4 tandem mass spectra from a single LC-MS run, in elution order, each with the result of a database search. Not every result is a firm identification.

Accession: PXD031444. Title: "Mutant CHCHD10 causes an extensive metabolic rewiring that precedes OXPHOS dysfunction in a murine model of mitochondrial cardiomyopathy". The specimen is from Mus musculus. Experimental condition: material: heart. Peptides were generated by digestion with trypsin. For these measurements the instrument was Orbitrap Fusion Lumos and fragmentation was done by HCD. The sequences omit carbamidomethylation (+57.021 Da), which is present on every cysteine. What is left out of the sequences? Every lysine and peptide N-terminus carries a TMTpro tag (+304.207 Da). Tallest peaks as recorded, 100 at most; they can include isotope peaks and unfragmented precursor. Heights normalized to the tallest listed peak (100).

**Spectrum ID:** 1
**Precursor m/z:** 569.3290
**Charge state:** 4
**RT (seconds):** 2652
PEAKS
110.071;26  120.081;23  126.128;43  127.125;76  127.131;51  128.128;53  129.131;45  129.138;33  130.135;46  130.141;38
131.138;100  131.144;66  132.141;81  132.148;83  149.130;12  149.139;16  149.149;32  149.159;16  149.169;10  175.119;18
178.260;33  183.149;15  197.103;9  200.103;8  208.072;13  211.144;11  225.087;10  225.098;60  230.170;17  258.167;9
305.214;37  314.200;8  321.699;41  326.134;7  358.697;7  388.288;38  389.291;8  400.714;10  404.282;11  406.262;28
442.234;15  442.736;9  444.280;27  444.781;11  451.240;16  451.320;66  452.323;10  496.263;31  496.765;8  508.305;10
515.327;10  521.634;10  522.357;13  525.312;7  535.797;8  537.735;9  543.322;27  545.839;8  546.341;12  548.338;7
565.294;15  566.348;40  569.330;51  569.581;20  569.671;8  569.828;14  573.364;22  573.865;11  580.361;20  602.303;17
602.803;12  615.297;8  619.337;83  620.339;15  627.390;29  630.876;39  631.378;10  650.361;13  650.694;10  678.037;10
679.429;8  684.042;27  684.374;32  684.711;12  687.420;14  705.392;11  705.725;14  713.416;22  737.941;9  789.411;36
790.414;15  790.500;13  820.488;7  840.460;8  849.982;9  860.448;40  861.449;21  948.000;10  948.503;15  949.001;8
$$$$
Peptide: unassigned

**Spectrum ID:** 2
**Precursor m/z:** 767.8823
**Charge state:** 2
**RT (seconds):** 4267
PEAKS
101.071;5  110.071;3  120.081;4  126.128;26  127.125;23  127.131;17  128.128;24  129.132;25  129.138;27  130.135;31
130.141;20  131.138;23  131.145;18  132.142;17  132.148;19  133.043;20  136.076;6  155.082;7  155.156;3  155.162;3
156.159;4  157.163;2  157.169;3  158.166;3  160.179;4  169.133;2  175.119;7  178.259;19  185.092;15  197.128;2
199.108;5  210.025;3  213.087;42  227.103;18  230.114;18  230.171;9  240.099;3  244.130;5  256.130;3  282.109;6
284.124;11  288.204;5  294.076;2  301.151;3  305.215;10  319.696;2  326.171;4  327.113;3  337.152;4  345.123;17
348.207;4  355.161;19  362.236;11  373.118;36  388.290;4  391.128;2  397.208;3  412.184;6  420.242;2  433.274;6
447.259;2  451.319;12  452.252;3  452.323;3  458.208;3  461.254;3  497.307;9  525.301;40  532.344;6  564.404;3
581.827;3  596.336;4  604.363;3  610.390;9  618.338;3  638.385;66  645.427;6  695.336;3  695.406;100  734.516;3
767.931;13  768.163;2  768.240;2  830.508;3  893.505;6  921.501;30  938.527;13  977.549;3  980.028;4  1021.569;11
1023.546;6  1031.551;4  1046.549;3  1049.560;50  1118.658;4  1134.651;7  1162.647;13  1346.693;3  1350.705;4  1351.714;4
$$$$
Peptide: no confident match

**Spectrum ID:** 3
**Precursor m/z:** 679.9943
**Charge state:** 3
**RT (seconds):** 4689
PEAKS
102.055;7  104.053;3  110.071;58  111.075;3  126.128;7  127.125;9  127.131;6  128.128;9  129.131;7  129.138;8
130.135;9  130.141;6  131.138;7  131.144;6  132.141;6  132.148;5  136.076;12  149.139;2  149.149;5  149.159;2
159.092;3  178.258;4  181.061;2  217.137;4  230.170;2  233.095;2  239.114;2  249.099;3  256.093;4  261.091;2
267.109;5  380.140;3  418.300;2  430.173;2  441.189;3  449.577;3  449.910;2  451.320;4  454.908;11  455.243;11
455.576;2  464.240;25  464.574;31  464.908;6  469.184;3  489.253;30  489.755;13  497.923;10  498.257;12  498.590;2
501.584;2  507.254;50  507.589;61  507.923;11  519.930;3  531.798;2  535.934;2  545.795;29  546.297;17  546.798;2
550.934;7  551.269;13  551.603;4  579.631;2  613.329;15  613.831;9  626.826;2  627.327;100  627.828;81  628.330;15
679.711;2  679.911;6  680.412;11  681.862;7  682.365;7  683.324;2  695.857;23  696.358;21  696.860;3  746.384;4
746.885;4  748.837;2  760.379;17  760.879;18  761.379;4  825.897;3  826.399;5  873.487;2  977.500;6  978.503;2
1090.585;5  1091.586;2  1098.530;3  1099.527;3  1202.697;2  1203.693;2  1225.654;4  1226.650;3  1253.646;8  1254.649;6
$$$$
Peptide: unassigned

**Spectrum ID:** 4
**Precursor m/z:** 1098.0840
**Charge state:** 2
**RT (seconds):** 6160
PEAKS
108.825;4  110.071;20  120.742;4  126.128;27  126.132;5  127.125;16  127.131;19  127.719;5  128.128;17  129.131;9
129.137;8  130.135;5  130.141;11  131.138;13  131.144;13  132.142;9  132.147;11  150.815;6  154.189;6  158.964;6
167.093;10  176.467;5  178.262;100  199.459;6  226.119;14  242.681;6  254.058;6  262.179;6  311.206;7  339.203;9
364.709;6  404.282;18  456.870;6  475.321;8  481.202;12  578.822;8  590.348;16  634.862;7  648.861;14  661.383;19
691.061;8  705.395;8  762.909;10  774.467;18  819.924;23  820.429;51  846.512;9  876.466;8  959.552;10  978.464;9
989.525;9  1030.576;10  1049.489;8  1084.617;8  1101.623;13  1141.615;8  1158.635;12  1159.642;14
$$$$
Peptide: unidentified